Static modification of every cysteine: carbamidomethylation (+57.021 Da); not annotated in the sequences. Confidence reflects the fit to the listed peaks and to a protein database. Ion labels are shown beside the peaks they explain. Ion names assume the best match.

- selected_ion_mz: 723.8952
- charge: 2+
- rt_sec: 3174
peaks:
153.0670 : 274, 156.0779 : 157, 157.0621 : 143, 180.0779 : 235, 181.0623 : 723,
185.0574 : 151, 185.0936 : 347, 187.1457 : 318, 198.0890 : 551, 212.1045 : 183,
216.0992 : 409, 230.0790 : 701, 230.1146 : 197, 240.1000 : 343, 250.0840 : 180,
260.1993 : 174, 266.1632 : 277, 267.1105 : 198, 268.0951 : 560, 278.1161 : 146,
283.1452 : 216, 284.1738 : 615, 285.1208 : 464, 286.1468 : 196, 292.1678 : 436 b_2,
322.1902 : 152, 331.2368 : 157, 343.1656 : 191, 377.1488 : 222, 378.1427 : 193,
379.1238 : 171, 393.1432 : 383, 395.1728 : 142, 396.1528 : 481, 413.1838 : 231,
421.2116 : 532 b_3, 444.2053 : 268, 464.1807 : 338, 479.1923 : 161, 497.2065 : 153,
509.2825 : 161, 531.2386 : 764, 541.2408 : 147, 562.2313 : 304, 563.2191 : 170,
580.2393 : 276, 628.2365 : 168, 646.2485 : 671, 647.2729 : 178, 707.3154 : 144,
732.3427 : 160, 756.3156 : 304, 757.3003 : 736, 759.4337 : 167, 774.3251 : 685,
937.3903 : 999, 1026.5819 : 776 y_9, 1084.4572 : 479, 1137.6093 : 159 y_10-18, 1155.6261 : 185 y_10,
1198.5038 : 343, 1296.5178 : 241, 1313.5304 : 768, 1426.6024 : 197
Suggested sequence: YKEPAVIHFQSK
Confidence: tentative
Measured neutral mass: 1445.776 Da

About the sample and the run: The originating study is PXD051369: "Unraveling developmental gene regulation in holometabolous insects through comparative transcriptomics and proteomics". The sample was obtained from Bombyx mori. Sample conditions: material: whole animal; time: egg, freshly laid (white); stage: egg. Proteins were proteolysed with trypsin. Setup: Orbitrap Exploris 480, HCD.